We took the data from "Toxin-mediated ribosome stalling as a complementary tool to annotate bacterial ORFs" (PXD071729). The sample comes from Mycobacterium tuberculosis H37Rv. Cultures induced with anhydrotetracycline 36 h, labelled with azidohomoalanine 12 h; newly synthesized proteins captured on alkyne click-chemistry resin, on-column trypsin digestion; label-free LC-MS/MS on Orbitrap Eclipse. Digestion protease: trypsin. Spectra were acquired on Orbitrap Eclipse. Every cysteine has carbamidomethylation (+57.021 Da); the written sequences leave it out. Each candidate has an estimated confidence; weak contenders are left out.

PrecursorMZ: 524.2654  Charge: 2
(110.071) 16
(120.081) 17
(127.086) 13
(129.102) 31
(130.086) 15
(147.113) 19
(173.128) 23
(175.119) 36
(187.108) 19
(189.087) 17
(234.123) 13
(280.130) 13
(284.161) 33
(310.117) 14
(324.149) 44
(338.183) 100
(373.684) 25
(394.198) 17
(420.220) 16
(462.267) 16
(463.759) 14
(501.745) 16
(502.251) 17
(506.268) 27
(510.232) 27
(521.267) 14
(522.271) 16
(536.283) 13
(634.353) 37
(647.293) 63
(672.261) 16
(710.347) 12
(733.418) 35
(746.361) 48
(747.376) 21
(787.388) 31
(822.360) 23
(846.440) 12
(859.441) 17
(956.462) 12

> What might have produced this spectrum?
TSIVHGDYR (firm)

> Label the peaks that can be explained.
mz,ion
338.183,y2
647.293,y5
746.361,y6
324.149,y5(2+)
175.119,y1
284.161,b3-H2O
510.232,y4
373.684,y6(2+)
189.087,b2
859.441,y7
110.071,Imm-H
310.117,internal-HGD
710.347,b7

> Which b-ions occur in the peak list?
b2 and b7.

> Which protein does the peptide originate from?
Possible acyl-CoA dehydrogenase FadE36 (fadE36, O69727), residues 206 to 214.

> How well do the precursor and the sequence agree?
Calc. m/z 524.2645, error +1.7 ppm.